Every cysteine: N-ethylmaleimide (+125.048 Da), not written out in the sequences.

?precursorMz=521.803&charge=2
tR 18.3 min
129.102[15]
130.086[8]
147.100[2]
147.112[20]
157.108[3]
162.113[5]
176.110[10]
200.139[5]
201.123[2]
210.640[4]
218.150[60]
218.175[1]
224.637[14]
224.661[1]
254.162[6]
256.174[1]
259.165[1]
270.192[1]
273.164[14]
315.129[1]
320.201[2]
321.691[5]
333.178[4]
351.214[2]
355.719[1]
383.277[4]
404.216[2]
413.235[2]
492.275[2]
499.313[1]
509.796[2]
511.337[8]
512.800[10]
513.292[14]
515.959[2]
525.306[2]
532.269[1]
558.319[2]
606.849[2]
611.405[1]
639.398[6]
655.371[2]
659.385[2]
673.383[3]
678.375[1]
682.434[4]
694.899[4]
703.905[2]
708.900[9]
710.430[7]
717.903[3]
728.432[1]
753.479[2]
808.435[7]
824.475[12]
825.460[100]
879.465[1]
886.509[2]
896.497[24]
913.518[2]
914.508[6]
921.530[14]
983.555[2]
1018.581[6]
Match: RLLQQADAK, probability 99%
Modifications: none; Explained intensity: 68%; Bonds covered: 8 of 8; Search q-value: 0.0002; Neutral mass: 1041.591 Da
Fragment annotation: y1-H2O (129.102); y1-NH3 (130.086); y1 (147.112); y2-H2O (200.139); y2-NH3 (201.123); y2 (218.150); b4²⁺ (256.174); b2 (270.192); int. QAD (315.129); b5²⁺ (320.201); y3 (333.178); b6²⁺ (355.719); b3 (383.277); y4 (404.216); b7²⁺ (413.235); b4 (511.337); prec-H2O²⁺ (512.800); prec-NH3²⁺ (513.292); y5 (532.269); a5 (611.405); b5 (639.398); a6 (682.434); b6 (710.430); b7-NH3 (808.435); b7 (825.460); b8-NH3 (879.465); y8 (886.509); b8 (896.497)

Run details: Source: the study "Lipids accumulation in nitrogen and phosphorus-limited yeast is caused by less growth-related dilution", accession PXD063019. Species listed for the study: Yarrowia lipolytica and Rhodotorula toruloides. The sample: strain: IFO0880; material: cells; method: label-free data-dependent acquisition, Orbitrap Fusion Lumos. Digestion was done with trypsin. Fragmentation = HCD.